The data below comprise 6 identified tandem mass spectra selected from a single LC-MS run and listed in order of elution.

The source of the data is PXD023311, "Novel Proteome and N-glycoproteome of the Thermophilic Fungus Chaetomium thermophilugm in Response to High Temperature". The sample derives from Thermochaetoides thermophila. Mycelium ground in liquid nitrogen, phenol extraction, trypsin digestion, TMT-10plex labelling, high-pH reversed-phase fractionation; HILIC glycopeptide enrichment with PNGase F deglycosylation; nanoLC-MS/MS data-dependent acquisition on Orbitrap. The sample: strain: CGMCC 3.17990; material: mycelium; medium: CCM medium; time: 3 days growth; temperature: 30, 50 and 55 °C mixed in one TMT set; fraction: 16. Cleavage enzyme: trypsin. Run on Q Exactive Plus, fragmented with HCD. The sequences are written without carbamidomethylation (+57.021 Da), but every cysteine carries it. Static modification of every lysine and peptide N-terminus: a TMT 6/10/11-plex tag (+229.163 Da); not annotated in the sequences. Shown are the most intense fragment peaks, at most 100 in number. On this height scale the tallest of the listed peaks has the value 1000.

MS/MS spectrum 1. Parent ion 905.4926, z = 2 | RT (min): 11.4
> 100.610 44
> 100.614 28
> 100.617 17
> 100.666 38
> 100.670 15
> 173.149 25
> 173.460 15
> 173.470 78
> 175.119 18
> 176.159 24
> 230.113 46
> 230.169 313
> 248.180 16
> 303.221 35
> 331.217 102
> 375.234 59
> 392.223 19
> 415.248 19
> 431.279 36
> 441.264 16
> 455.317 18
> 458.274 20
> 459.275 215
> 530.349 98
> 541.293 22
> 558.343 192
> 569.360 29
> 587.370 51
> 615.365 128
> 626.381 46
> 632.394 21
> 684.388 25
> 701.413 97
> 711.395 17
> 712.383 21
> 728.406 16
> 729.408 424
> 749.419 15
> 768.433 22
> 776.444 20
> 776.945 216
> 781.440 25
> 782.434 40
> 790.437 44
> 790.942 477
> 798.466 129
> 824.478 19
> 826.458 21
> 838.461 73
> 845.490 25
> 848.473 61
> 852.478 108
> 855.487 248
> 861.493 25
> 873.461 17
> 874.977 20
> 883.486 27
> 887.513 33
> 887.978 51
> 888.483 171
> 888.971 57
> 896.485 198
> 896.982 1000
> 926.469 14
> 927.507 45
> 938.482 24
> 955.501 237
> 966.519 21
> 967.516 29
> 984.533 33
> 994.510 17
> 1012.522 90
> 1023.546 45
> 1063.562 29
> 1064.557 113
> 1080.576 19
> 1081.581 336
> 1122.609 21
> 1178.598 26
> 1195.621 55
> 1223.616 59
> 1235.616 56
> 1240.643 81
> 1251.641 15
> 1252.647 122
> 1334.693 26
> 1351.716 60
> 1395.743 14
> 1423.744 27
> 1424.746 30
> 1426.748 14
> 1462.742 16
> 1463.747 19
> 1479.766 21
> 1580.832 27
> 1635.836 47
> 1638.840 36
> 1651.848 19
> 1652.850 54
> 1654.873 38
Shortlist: {"TQVGNPEGPNKPN": "near certain"}
Ion assignments:
m/z 230.113: y2
m/z 587.370: y3
m/z 701.413: y4
m/z 798.466: y5
m/z 855.487: y6
m/z 984.533: y7
m/z 1081.581: y8
m/z 541.293: y8^2
m/z 1195.621: y9
m/z 1252.647: y10
m/z 1351.716: y11
m/z 1479.766: y12
m/z 331.217: b1
m/z 459.275: b2
m/z 558.343: b3
m/z 615.365: b4
m/z 729.408: b5
m/z 826.458: b6
m/z 955.501: b7
m/z 1012.522: b8
m/z 1223.616: b10
m/z 790.942: b11^2
m/z 569.360: y3-H2O
m/z 684.388: y4-NH3
m/z 781.440: y5-NH3
m/z 838.461: y6-NH3
m/z 966.519: y7-H2O
m/z 1063.562: y8-H2O
m/z 1064.557: y8-NH3
m/z 1178.598: y9-NH3
m/z 1235.616: y10-NH3
m/z 1334.693: y11-NH3
m/z 1462.742: y12-NH3
m/z 441.264: b2-H2O
m/z 711.395: b5-H2O
m/z 712.383: b5-NH3
m/z 938.482: b7-NH3
m/z 994.510: b8-H2O
m/z 782.434: b11-NH3^2
m/z 303.221: a1
m/z 431.279: a2
m/z 530.349: a3
m/z 927.507: a7
m/z 896.485: prec-H2O^2
m/z 896.982: prec-NH3^2
m/z 455.317: KP internal
m/z 626.381: GPNK internal
m/z 852.478: PEGPNK internal
m/z 230.169: intact tag
m/z 1463.747: y12-NH3+i

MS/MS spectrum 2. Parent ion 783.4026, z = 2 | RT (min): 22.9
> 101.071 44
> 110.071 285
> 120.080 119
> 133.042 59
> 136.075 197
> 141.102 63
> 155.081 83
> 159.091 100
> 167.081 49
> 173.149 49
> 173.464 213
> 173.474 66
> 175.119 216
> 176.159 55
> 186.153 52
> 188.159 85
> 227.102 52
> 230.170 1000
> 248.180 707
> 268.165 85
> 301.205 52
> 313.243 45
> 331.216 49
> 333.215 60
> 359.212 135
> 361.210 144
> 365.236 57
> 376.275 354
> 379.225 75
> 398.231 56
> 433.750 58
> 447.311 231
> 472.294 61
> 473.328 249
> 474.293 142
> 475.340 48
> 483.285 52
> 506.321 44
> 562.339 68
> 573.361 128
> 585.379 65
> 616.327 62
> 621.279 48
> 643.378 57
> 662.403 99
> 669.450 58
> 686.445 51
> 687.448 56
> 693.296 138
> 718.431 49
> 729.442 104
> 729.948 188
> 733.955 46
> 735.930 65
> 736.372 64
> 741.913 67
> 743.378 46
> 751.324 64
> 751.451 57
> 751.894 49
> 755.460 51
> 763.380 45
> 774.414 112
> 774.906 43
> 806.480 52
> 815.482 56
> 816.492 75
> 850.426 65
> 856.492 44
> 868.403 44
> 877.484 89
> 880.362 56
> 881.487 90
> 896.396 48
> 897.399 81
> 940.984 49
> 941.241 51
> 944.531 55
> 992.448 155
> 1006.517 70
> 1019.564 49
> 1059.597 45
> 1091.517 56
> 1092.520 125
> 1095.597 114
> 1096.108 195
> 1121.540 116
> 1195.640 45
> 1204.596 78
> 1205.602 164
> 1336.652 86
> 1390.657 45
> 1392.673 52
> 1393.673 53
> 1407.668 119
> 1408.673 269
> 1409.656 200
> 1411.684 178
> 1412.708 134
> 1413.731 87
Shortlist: {"MLVIEECANTR as its M+1 isotope": "very likely"}
Ion assignments:
m/z 175.119: y1
m/z 621.279: y5
m/z 992.448: y8
m/z 1091.517: y9
m/z 1204.596: y10
m/z 361.210: b1
m/z 474.293: b2
m/z 573.361: b3
m/z 686.445: b4
m/z 815.482: b5
m/z 944.531: b6
m/z 333.215: a1
m/z 133.042: imm C(cam)
m/z 230.170: intact tag
m/z 687.448: b4+i
m/z 816.492: b5+i
m/z 1092.520: y9+i
m/z 1205.602: y10+i

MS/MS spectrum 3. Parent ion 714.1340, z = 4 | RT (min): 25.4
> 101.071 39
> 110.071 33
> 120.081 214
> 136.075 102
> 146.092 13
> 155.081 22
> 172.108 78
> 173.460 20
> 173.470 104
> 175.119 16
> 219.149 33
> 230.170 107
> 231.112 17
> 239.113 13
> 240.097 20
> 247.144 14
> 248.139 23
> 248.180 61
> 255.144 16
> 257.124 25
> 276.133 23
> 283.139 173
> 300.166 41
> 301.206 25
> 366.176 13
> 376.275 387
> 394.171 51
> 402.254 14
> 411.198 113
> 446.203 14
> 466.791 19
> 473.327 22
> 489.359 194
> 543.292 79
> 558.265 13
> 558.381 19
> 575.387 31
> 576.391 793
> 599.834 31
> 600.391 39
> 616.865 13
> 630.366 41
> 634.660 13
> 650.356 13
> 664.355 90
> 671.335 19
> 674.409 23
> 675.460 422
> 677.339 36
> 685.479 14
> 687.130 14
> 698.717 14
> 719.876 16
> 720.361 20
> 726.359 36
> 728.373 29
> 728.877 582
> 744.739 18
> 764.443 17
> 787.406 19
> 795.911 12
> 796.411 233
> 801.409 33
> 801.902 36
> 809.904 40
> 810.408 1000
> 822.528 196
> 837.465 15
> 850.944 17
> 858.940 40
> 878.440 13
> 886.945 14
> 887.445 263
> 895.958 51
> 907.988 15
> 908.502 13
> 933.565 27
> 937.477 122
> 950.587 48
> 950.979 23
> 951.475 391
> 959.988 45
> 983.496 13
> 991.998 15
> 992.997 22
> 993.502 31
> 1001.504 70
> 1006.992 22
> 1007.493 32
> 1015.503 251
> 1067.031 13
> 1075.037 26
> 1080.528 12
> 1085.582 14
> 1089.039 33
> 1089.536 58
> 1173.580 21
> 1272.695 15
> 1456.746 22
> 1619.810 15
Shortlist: {"ATVESRPDLEEYPGQQFVSLK as its M+2 isotope": "near certain"}
Ion assignments:
m/z 376.275: y1
m/z 489.359: y2
m/z 576.391: y3
m/z 675.460: y4
m/z 822.528: y5
m/z 950.587: y6
m/z 616.865: y9^2
m/z 301.206: b1
m/z 402.254: b2
m/z 630.366: b4
m/z 1085.582: b8
m/z 543.292: b8^2
m/z 599.834: b9^2
m/z 664.355: b10^2
m/z 1456.746: b11
m/z 728.877: b11^2
m/z 1619.810: b12
m/z 810.408: b12^2
m/z 858.940: b13^2
m/z 887.445: b14^2
m/z 951.475: b15^2
m/z 1015.503: b16^2
m/z 1089.039: b17^2
m/z 558.381: y3-H2O
m/z 933.565: y6-NH3
m/z 466.791: y6-H2O^2
m/z 719.876: b11-H2O^2
m/z 720.361: b11-NH3^2
m/z 801.409: b12-H2O^2
m/z 801.902: b12-NH3^2
m/z 878.440: b14-H2O^2
m/z 1006.992: b16-NH3^2
m/z 1080.528: b17-NH3^2
m/z 1173.580: b19-NH3^2
m/z 473.327: a3
m/z 155.081: PG internal
m/z 219.149: FV-CO internal
m/z 247.144: FV internal
m/z 248.139: QF-CO internal
m/z 257.124: QQ internal
m/z 276.133: QF internal
m/z 283.139: PGQ internal
m/z 411.198: PGQQ internal
m/z 446.203: YPGQ internal
m/z 558.265: PGQQF internal
m/z 101.071: imm Q
m/z 120.081: imm F
m/z 136.075: imm Y
m/z 230.170: intact tag
m/z 1007.493: b16-NH3^2+i
m/z 1089.536: b17^2+i

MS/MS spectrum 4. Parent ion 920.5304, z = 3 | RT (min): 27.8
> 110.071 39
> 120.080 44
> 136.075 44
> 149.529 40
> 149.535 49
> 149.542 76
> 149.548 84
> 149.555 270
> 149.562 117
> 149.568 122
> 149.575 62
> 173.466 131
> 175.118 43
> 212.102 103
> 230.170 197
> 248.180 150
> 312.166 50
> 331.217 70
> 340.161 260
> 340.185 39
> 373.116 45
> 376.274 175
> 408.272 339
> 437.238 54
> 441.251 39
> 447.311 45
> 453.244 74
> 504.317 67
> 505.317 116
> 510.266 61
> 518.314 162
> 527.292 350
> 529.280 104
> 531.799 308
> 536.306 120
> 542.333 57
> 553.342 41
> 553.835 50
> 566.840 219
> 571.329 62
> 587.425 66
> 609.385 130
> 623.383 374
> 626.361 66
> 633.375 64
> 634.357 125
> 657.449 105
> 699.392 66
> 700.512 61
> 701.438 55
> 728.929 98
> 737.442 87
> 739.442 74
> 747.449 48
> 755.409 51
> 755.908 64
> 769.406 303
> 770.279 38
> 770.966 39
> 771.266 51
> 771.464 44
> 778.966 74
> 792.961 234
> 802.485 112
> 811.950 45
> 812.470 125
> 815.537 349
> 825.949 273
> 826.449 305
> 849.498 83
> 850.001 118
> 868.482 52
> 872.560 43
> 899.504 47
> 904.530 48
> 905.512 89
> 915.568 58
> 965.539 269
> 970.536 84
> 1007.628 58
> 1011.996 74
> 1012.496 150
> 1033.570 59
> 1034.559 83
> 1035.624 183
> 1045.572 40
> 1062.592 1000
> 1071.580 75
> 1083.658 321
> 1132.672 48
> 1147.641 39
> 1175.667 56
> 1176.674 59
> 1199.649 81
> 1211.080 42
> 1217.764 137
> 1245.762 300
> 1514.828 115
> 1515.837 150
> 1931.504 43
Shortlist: {"KLN[+0.9840]GYPIPNQLPPELVPPSAR": "near certain"}
Ion assignments:
m/z 175.118: y1
m/z 527.292: y5
m/z 626.361: y6
m/z 739.442: y7
m/z 868.482: y8
m/z 965.539: y9
m/z 1062.592: y10
m/z 531.799: y10^2
m/z 1175.667: y11
m/z 1514.828: y14
m/z 587.425: b1
m/z 700.512: b2
m/z 815.537: b3
m/z 408.272: b3^2
m/z 872.560: b4
m/z 1035.624: b5
m/z 518.314: b5^2
m/z 1132.672: b6
m/z 566.840: b6^2
m/z 1245.762: b7
m/z 623.383: b7^2
m/z 728.929: b9^2
m/z 792.961: b10^2
m/z 849.498: b11^2
m/z 510.266: y5-NH3
m/z 1045.572: y10-NH3
m/z 1007.628: a5
m/z 1217.764: a7
m/z 212.102: PN internal
m/z 340.161: PNQ internal
m/z 340.185: PEL internal
m/z 437.238: LPPE internal
m/z 453.244: IPNQ internal
m/z 536.306: PPELV internal
m/z 136.075: imm Y
m/z 230.170: intact tag
m/z 850.001: b11^2+i
m/z 1176.674: y11+i
m/z 1515.837: y14+i

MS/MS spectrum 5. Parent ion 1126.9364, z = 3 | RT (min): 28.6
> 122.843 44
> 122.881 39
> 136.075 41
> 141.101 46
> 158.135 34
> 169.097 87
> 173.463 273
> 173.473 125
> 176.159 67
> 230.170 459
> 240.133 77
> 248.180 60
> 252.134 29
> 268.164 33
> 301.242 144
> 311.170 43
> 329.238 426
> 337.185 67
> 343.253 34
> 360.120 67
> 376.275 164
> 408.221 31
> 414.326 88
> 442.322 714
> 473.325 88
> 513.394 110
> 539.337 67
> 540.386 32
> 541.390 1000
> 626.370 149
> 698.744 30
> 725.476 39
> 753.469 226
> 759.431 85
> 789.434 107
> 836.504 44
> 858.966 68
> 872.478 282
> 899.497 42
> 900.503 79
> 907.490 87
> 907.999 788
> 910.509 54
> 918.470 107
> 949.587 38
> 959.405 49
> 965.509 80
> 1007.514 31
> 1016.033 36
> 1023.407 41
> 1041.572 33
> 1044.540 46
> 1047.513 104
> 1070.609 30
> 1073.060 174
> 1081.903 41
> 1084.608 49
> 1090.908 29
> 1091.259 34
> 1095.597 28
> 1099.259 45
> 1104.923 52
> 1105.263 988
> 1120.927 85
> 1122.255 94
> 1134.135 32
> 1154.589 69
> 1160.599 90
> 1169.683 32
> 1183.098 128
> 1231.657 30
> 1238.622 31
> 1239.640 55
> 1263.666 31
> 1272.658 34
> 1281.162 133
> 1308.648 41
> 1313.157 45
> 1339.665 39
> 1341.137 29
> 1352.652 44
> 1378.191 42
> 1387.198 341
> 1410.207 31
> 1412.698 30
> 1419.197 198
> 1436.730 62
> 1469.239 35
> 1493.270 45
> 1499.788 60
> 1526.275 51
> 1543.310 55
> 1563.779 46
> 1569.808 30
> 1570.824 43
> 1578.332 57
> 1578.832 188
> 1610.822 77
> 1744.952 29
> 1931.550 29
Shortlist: {"VIVPDM[+15.9949]LGYGGTDAPEKLEEYSYK as its M+1 isotope": "very likely"}
Ion assignments:
m/z 376.275: y1
m/z 539.337: y2
m/z 626.370: y3
m/z 789.434: y4
m/z 918.470: y5
m/z 1047.513: y6
m/z 1160.599: y7
m/z 759.431: y8^2
m/z 872.478: y10^2
m/z 907.999: y11^2
m/z 965.509: y12^2
m/z 1016.033: y13^2
m/z 1044.540: y14^2
m/z 1073.060: y15^2
m/z 1154.589: y16^2
m/z 1183.098: y17^2
m/z 1239.640: y18^2
m/z 1313.157: y19^2
m/z 1419.197: y21^2
m/z 329.238: b1
m/z 442.322: b2
m/z 541.390: b3
m/z 753.469: b5
m/z 900.503: b6
m/z 1070.609: b8
m/z 1563.779: b13
m/z 1007.514: y13-NH3^2
m/z 1281.162: y19-CH4SO^2
m/z 1387.198: y21-CH4SO^2
m/z 836.504: b6-CH4SO
m/z 949.587: b7-CH4SO
m/z 1499.788: b13-CH4SO
m/z 1570.824: b14-CH4SO
m/z 301.242: a1
m/z 414.326: a2
m/z 513.394: a3
m/z 725.476: a5
m/z 1105.263: prec-CH4SO^3
m/z 1120.927: prec-NH3^3
m/z 141.101: AP-CO internal
m/z 169.097: AP internal
m/z 360.120: PDM[+15.9949] internal
m/z 136.075: imm Y
m/z 230.170: intact tag

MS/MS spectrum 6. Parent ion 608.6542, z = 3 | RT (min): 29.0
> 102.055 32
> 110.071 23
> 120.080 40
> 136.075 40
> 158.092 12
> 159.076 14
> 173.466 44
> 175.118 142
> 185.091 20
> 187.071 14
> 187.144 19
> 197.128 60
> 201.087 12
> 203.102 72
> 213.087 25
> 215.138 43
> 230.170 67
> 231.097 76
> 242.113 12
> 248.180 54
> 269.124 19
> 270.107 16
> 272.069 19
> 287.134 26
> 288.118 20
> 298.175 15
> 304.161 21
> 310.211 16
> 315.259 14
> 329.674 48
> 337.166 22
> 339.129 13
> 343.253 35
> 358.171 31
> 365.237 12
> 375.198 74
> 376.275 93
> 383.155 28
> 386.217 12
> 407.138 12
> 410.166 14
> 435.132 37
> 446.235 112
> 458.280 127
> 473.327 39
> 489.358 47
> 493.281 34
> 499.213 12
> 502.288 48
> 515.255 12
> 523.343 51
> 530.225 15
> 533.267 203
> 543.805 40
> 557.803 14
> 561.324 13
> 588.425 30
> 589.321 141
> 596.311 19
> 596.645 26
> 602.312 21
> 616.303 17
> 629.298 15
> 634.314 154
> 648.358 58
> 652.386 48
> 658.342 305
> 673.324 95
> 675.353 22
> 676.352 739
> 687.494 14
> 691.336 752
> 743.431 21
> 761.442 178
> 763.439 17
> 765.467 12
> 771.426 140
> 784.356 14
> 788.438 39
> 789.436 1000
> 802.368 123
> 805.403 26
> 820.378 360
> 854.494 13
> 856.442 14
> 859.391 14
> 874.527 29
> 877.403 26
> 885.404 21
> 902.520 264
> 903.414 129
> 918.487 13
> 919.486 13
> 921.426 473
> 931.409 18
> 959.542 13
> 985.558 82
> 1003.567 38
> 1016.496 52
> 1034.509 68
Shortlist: {"IDMSLLTEGTSAAER as its M+1 isotope": "near certain"}
Ion assignments:
m/z 175.118: y1
m/z 304.161: y2
m/z 375.198: y3
m/z 446.235: y4
m/z 533.267: y5
m/z 634.314: y6
m/z 691.336: y7
m/z 820.378: y8
m/z 921.426: y9
m/z 1034.509: y10
m/z 343.253: b1
m/z 458.280: b2
m/z 589.321: b3
m/z 676.352: b4
m/z 789.436: b5
m/z 902.520: b6
m/z 1003.567: b7
m/z 158.092: y1-NH3
m/z 287.134: y2-NH3
m/z 358.171: y3-NH3
m/z 515.255: y5-H2O
m/z 616.303: y6-H2O
m/z 673.324: y7-H2O
m/z 337.166: y7-H2O^2
m/z 802.368: y8-H2O
m/z 903.414: y9-H2O
m/z 1016.496: y10-H2O
m/z 658.342: b4-H2O
m/z 771.426: b5-H2O
m/z 985.558: b7-H2O
m/z 315.259: a1
m/z 561.324: a3
m/z 648.358: a4
m/z 761.442: a5
m/z 874.527: a6
m/z 602.312: prec-H2O^3
m/z 159.076: GT internal
m/z 187.071: EG internal
m/z 187.144: LT-CO internal
m/z 197.128: LT-H2O internal
m/z 201.087: AE internal
m/z 203.102: TE-CO internal
m/z 213.087: TE-H2O internal
m/z 215.138: LT internal
m/z 231.097: TE internal
m/z 270.107: TEG-H2O internal
m/z 288.118: TEG internal
m/z 102.055: imm E
m/z 230.170: intact tag